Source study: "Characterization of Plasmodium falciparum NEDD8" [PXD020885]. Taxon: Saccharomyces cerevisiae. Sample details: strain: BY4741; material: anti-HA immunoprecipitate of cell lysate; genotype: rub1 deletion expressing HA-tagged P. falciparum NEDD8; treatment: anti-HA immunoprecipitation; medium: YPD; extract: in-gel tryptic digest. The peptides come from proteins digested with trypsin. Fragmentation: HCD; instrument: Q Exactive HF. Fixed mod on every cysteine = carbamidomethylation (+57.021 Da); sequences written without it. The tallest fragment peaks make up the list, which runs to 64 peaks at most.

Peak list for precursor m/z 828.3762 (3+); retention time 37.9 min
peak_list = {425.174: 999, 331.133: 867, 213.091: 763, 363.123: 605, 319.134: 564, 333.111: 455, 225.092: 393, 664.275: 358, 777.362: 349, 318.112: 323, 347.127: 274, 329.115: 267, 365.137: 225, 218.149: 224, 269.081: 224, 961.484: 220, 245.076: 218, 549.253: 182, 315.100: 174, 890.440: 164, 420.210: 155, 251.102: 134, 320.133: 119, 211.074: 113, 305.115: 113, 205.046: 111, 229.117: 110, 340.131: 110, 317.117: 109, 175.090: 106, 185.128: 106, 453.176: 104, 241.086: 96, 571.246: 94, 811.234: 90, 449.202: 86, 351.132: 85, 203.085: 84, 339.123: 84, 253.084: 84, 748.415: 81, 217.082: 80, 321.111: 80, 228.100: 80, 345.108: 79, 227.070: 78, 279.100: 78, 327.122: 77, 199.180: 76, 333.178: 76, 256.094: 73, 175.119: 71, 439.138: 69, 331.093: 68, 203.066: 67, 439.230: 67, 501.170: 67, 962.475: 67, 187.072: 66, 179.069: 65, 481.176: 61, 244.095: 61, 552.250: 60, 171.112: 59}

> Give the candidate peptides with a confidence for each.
{"AMDYVLDDNADEGLALLDESDAK": "99%"}

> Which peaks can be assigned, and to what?
175.090	a2
203.085	b2
218.149	y2
318.112	b3
333.178	y3
420.210	y4
481.176	b4
549.253	y5
664.275	y6
777.362	y7
890.440	y8
961.484	y9

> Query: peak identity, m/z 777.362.
The annotation at m/z 777.362 is y7, which stands for the last 7 residues (LDESDAK), charge 1+.